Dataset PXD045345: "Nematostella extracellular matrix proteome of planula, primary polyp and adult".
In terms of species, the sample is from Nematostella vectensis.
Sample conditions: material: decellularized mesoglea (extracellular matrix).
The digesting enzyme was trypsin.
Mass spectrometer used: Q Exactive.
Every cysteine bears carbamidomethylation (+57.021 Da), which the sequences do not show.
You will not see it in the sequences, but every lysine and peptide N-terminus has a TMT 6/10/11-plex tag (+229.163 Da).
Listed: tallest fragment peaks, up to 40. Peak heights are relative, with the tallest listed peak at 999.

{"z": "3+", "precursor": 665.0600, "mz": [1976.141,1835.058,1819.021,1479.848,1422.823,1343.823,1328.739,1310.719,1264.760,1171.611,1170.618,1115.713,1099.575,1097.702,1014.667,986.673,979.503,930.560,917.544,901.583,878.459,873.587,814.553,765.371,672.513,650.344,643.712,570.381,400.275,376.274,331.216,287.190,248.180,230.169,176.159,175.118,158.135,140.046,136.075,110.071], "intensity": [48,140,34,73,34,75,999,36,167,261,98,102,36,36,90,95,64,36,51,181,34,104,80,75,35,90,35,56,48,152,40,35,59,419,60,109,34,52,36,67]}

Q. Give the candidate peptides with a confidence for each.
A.
- KINSITLDNCK (high, 99%)

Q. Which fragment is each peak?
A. 376.274 (y_1); 650.344 (y_3); 765.371 (y_4); 878.459 (y_5); 979.503 (y_6); 814.553 (b_3); 901.583 (b_4); 1014.667 (b_5); 1115.713 (b_6); 1343.823 (b_8); 1097.702 (b_6-H2O); 672.513 (a_2); 873.587 (a_4); 986.673 (a_5); 230.169 (whole tag)

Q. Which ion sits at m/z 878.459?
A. The peak at m/z 878.459 is the ion y_5, which here means the last 5 residues (LDNCK), charge 1+.